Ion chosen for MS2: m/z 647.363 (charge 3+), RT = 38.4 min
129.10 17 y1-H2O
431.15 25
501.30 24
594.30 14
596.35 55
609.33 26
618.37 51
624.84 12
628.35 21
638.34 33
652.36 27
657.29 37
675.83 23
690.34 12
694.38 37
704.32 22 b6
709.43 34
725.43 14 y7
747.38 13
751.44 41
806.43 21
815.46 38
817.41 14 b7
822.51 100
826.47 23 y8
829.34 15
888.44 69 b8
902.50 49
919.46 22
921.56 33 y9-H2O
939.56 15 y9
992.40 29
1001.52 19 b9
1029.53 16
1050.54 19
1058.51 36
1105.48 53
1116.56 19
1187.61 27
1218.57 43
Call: KAM[Oxidation]LEDIAILTGSHLIAK
Assignment confidence: 0.90
Modifications: oxidation on M3
Formula: C86H150N22O26S
Calculated mass: 1939.0812 Da
Explained intensity: 19%
Bond coverage: 6 of 17

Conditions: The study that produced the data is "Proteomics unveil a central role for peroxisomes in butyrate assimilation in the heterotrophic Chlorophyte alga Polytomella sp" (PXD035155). The biological material was derived from Polytomella sp. SAG 198.80. Experimental condition: strain: SAG 198.80; material: cells; medium: HAP medium with acetate (1 gC/L); time: exponential growth phase. The digest was prepared with trypsin. The instrument in this experiment was Q Exactive HF.